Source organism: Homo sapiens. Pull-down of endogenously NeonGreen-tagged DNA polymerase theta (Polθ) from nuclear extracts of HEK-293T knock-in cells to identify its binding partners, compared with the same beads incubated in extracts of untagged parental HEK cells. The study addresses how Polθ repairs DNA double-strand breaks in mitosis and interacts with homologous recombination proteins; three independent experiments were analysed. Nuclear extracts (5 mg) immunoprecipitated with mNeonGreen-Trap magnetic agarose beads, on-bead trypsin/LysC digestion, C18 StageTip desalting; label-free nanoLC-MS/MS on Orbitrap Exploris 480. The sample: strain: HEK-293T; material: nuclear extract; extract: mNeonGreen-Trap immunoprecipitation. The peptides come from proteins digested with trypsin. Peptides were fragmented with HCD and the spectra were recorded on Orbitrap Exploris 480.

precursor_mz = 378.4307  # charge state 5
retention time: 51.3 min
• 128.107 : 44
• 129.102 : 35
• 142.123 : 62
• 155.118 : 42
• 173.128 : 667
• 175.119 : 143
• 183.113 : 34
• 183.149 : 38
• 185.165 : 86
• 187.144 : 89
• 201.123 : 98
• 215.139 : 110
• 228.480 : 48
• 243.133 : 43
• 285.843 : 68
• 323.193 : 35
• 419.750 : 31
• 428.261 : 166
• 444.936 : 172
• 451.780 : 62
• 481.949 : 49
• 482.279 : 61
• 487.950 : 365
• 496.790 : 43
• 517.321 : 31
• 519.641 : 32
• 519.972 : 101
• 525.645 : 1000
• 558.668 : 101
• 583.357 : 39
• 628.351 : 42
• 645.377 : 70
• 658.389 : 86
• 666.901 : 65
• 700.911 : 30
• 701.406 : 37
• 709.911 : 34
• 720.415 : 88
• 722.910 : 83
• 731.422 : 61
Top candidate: ITVLEALRHPIQVSRR, 0.99
Elemental formula: C83H146N28O22
Precursor error: +0.2 ppm
Bonds covered: 10 of 15
Neutral mass: 1887.117 Da
Interpreted peaks: int(TV-28) at 173.128, y1 at 175.119, int(TV-18) at 183.113, a2 at 187.144, int(TV) at 201.123, b2 at 215.139, int(LE) at 243.133, y7^3+ at 285.843, y5^2+ at 323.193, y7-17^2+ at 419.750, y7^2+ at 428.261, y11^3+ at 444.936, y12^3+ at 487.950, y8^2+ at 496.790, y4 at 517.321, b14^3+ at 519.972, y13^3+ at 525.645, y14^3+ at 558.668, y5-17 at 628.351, y5 at 645.377, y11-17^2+ at 658.389, y11^2+ at 666.901, y12-17^2+ at 722.910, y12^2+ at 731.422